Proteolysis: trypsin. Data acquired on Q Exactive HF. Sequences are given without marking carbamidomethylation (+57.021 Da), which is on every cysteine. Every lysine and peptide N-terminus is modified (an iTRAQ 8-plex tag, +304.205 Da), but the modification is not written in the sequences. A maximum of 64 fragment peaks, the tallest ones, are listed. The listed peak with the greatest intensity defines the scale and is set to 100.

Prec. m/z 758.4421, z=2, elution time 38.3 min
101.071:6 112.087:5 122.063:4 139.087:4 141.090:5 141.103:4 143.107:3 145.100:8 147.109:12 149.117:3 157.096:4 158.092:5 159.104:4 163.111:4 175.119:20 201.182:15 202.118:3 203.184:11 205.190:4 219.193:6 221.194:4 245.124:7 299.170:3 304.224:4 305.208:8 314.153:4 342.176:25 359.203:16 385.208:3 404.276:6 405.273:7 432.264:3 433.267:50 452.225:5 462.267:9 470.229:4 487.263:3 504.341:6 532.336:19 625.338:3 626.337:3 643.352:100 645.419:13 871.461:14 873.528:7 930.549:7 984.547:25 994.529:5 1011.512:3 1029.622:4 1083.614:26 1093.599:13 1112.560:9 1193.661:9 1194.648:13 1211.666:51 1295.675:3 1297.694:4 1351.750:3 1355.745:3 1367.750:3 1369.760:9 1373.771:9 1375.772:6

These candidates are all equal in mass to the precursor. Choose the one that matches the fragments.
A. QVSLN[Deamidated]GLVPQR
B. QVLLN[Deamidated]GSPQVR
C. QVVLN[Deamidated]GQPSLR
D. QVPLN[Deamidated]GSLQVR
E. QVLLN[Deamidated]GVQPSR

Option E, QVLLN[Deamidated]GVQPSR. Per candidate, the matched b and y ions number 5 for A, 10 for B, 5 for C, 5 for D and 13 for E.

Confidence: 99%
Annotation:
101.071 → imm(Q)
112.087 → imm(R-NH3)
157.096 → internal-GV
158.092 → y1-NH3+
175.119 → y1+
245.124 → y2-NH3+
342.176 → y3-NH3+
359.203 → y3+
385.208 → internal-LN[Deamidated]GV
405.273 → a1+
433.267 → b1+
470.229 → y4-NH3+
487.263 → y4+
504.341 → a2+
532.336 → b2+
625.338 → y6-H2O+
643.352 → y6+
645.419 → b3+
871.461 → y8+
873.528 → b5+
930.549 → b6+
984.547 → y9+
1029.622 → b7+
1083.614 → y10+